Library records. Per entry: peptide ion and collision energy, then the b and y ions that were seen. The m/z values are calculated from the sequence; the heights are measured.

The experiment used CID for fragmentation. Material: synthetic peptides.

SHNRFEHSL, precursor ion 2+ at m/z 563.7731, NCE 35
219.134:40(y2) 225.098:122(b2) 339.141:13(b3) 356.193:108(y3) 386.180:40(b6++) 451.728:13(y7++) 454.710:891(b7++) 485.235:27(y4)
495.242:54(b4) 498.226:999(b8++) 520.257:81(y8++) 632.304:40(y5) 642.311:67(b5) 771.353:338(b6) 788.405:27(y6) 902.448:162(y7)
908.412:122(b7)

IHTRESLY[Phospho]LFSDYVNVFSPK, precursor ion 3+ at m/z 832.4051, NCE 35
244.166:10(y2) 331.198:140(y3) 478.266:40(y4) 540.747:140(b8++) 577.334:30(y5) 578.288:10(y10++) 597.289:120(b9++) 670.824:160(b10++)
691.377:110(y6) 708.364:10(y12++) 714.340:100(b11++) 771.853:150(b12++) 790.446:120(y7) 853.385:150(b13++) 902.919:160(b14++) 953.509:50(y8)
959.940:40(b15++) 1009.475:200(b16++) 1068.536:90(y9) 1080.487:20(b8) 1083.009:999(b17++) 1123.032:20(y18++) 1126.525:70(b18++) 1155.568:140(y10)
1175.051:10(b19++) 1191.562:10(y19++) 1193.571:30(b9) 1302.636:40(y11) 1340.640:10(b10)

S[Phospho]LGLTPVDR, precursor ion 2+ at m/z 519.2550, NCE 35
175.119:20(y1) 281.090:100(b2) 290.146:30(y2) 338.111:190(b3) 379.214:10(y7++) 389.214:10(y3) 451.195:480(b4) 486.267:609(y4)
552.243:250(b5) 587.315:999(y5) 700.399:120(y6) 748.364:10(b7) 757.420:240(y7) 863.391:10(b8)

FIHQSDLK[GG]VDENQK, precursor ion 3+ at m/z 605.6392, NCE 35
261.160:70(b2) 275.171:60(y2) 364.672:10(b6++) 366.680:30(y6++) 389.214:80(y3) 398.219:120(b3) 421.214:10(b7++) 487.749:450(y7++)
518.257:160(y4) 526.277:80(b4) 542.283:819(b8++) 544.291:470(y8++) 591.817:180(b9++) 613.309:30(b5) 633.284:649(y5) 645.320:70(y10++)
649.330:180(b10++) 709.350:60(y11++) 713.852:110(b11++) 728.336:260(b6) 732.352:909(y6) 770.873:490(b12++) 777.879:999(y12++) 834.421:90(y13++)
841.420:330(b7) 974.490:40(y7) 1083.558:20(b8)

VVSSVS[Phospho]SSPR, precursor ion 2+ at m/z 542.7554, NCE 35
199.144:80(b2) 272.172:20(y2) 286.176:20(b3) 359.204:20(y3) 373.208:10(b4) 443.687:90(y8++) 472.277:50(b5) 493.221:999(y9++)
613.234:80(y5) 712.303:20(y6) 799.335:20(y7) 886.367:140(y8)

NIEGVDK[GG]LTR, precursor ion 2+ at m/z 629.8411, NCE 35
228.134:250(b2) 276.167:210(y2) 357.177:200(b3) 373.711:10(y5++) 389.251:170(y3) 414.198:90(b4) 423.246:10(y6++) 451.756:20(y7++)
513.267:130(b5) 516.278:519(y8++) 572.820:340(y9++) 746.416:619(y5) 845.484:140(y6) 870.432:70(b7) 902.505:879(y7) 983.516:160(b8)
1031.548:999(y8) 1084.563:100(b9)